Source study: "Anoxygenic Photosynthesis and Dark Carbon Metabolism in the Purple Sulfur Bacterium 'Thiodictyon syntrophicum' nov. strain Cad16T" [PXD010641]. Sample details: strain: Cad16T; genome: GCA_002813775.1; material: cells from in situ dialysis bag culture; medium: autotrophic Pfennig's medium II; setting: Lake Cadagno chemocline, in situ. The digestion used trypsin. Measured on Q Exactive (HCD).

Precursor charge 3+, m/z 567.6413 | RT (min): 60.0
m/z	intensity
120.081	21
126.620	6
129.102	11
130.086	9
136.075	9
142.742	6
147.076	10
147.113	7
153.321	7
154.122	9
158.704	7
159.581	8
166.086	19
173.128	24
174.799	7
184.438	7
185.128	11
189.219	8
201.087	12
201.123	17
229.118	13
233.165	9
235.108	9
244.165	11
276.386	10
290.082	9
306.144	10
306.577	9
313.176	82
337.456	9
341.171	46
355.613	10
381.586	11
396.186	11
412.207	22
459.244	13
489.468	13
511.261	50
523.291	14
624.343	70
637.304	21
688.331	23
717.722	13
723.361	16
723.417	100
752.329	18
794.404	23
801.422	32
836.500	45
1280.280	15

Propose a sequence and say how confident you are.
AARPDLVILDVM[Oxidation]M[Oxidation]PK
Probability correct: 0.99

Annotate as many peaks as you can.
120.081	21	?
126.620	6	?
129.102	11	y(1)-H2O
130.086	9	y(1)-NH3
136.075	9	?
142.742	6	?
147.076	10	?
147.113	7	y(1)
153.321	7	?
154.122	9	?
158.704	7	?
159.581	8	?
166.086	19	?
173.128	24	?
174.799	7	?
184.438	7	?
185.128	11	?
189.219	8	?
201.087	12	?
201.123	17	?
229.118	13	?
233.165	9	?
235.108	9	?
244.165	11	y(2)
276.386	10	?
290.082	9	?
306.144	10	?
306.577	9	?
313.176	82	?
337.456	9	?
341.171	46	?
355.613	10	?
381.586	11	?
396.186	11	?
412.207	22	?
459.244	13	?
489.468	13	?
511.261	50	b(5)
523.291	14	?
624.343	70	b(6)
637.304	21	y(5)
688.331	23	y(6)-CH4SO
717.722	13	?
723.361	16	?
723.417	100	b(7)
752.329	18	y(6)
794.404	23	?
801.422	32	?
836.500	45	b(8)
1280.280	15	?

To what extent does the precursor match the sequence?
The deviation from the calculated m/z of 567.6406 is +1.2 ppm.

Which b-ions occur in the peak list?
b5, b6, b7 and b8.